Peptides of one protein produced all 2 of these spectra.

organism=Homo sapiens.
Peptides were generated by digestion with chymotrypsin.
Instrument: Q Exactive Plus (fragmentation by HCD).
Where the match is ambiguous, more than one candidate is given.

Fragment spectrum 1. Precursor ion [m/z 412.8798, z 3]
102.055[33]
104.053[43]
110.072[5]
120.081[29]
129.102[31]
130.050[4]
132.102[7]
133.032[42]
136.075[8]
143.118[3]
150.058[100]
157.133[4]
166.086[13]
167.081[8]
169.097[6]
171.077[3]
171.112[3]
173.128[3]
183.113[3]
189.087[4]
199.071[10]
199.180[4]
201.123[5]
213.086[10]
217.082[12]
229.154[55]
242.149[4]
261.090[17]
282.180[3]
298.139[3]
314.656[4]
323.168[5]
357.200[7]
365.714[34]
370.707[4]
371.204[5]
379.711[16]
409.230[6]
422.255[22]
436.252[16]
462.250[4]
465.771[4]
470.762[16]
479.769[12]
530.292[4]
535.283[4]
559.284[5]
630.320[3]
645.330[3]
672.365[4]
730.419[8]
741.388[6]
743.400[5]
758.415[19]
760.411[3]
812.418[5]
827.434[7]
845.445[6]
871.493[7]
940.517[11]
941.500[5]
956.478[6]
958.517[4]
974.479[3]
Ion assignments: 102.06 (immonium E); 104.05 (immonium M); 150.06 (y1); 173.13 (SI-CO internal); 183.11 (b2-NH3); 189.09 (SE-CO internal); 199.07 (SE-H2O internal); 201.12 (SI internal); 217.08 (SE internal); 261.09 (y2-H2O); 314.66 (b6-NH3²⁺); 323.17 (b6²⁺); 370.71 (b7-H2O²⁺); 379.71 (b7²⁺); 436.25 (b8²⁺); 470.76 (b9-H2O²⁺); 479.77 (b9²⁺); 535.28 (b10-H2O²⁺); 645.33 (b6); 730.42 (a7); 741.39 (b7-NH3); 758.42 (b7); 871.49 (b8); 940.52 (b9-H2O); 941.50 (b9-NH3)
Likeliest peptide: KASRDSILSEM
Assignment confidence: 99%

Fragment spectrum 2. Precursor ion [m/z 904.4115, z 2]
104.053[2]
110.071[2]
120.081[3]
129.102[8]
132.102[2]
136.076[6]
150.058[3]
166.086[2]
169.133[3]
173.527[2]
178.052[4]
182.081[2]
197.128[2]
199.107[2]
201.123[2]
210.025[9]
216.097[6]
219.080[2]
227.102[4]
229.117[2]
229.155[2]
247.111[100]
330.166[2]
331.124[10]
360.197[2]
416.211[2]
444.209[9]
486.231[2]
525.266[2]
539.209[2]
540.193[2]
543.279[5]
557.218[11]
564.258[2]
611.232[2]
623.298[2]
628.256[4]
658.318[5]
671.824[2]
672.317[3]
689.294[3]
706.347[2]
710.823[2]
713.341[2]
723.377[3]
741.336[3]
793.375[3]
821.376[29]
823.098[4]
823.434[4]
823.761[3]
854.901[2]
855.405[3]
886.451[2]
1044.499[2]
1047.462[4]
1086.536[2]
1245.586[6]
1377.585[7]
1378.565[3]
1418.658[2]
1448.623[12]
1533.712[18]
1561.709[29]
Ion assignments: 104.05 (immonium M); 136.08 (immonium Y); 150.06 (y1); 199.11 (PE-CO internal); 216.10 (TN internal); 227.10 (PE internal); 247.11 (y2); 331.12 (TND internal); 360.20 (y3); 486.23 (b4); 557.22 (PETND internal); 628.26 (PETNDA internal); 658.32 (b6); 689.29 (b12²⁺); 821.38 (b7); 1047.46 (b9); 1377.59 (b12); 1448.62 (b13); 1533.71 (a14); 1561.71 (b14)
Likeliest peptide: DVRDTAYPETNDAIPM
Assignment confidence: 99%

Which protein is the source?
Structural maintenance of chromosomes protein 3 (SMC3, Q9UQE7).

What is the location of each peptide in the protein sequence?
DVRDTAYPETNDAIPM (594-609), KASRDSILSEM (729-739).

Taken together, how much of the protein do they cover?
Sequence coverage: 27/1217 residues, 2%.